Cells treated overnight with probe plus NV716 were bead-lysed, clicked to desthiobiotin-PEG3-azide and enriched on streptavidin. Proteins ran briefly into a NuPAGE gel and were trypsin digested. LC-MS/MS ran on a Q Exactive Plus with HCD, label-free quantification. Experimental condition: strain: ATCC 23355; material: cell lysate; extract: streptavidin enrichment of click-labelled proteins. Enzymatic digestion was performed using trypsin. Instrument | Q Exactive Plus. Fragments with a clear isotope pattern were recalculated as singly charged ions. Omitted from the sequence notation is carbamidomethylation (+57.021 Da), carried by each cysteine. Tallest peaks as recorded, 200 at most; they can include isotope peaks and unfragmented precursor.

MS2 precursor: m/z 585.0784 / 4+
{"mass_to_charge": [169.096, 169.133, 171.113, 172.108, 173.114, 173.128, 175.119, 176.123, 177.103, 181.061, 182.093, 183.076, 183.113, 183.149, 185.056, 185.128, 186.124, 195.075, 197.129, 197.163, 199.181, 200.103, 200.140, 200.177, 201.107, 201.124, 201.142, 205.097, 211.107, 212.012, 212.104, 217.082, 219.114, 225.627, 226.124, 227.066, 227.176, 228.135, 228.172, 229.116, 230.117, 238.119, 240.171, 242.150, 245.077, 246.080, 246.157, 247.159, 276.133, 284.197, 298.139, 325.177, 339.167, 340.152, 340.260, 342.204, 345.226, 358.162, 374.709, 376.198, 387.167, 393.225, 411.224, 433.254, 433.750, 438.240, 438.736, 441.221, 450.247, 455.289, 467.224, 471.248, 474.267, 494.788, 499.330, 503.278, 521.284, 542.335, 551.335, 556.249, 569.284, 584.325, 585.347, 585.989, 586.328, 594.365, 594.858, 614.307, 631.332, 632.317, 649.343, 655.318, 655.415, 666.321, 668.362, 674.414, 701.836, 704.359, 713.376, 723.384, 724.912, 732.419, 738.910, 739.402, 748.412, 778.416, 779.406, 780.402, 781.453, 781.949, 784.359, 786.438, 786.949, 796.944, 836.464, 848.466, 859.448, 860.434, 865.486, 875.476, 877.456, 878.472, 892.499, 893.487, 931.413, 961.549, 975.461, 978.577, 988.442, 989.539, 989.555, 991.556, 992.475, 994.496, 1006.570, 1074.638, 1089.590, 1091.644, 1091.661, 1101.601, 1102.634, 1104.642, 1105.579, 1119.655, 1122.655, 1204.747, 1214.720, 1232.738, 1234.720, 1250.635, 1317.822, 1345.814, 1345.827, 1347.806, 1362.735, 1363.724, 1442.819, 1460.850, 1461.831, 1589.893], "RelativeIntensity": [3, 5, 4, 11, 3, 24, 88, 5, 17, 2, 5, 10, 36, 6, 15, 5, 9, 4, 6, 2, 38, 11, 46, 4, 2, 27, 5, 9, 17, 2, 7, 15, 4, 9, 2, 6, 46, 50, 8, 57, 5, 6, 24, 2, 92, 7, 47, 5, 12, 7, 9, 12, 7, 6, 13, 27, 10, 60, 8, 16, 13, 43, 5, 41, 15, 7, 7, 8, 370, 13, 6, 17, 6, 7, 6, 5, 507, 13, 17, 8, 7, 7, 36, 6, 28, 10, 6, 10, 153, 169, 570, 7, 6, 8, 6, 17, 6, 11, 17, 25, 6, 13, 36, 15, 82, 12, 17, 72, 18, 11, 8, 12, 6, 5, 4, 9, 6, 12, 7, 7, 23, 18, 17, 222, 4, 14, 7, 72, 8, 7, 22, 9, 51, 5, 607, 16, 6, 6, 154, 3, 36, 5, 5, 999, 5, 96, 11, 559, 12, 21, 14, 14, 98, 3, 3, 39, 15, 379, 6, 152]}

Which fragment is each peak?
171.113 → int(GI)
172.108 → int(QA-CO)
173.128 → int(VT-CO)
175.119 → y1
176.123 → y1 M+1
177.103 → int(GF-CO)
183.113 → int(VT-H2O)
199.181 → int(IL-CO)
200.103 → int(QA)
200.140 → int(VQ-CO)
200.177 → a2
201.107 → int(QA) M+1
201.124 → int(VT)
205.097 → int(GF)
217.082 → int(DE-CO)
219.114 → int(FA)
225.627 → y4++
227.066 → int(DE-H2O)
227.176 → int(IL)
228.135 → int(VQ)
228.172 → b2
245.077 → int(DE)
246.080 → int(DE) M+1
246.157 → y2
247.159 → y2 M+1
276.133 → int(AGF)
284.197 → int(GIL)
325.177 → y6++
340.152 → int(LDE-H2O)
340.260 → int(ILL)
342.204 → int(ILD)
358.162 → int(LDE)
374.709 → y7++
376.198 → y3-NH3
393.225 → y3
438.240 → b8-H2O++
438.736 → b8-NH3++
450.247 → y4
455.289 → int(LILD)
471.248 → int(ILDE)
494.788 → b9-H2O++
521.284 → y5
632.317 → y6-NH3
649.343 → y6
723.384 → b6
748.412 → y7
780.402 → b7
786.438 → b14-H2O++
836.464 → b15-NH3++
859.448 → y8-H2O
860.434 → y8-NH3
865.486 → a8
875.476 → b8-H2O
877.456 → y8
893.487 → b8
975.461 → y9-NH3
978.577 → a9
989.539 → b9-NH3
992.475 → y9
1006.570 → b9
1091.661 → a10
1102.634 → b10-NH3
1119.655 → b10
1204.747 → a11
1214.720 → b11-H2O
1232.738 → b11
1317.822 → a12
1345.814 → b12
1460.850 → b13
1589.893 → b14

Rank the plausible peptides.
#1 KVTQEHGILLILDEVQAGFAR 99%

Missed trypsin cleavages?
The enzyme failed to cut after K1, giving a count of 1.

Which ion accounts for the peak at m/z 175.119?
m/z 175.119 is assigned as y1, that is, the last residue (R), charge 1+.

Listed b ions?
b2, b6, b7, b8, b9, b10, b11, b12, b13 and b14.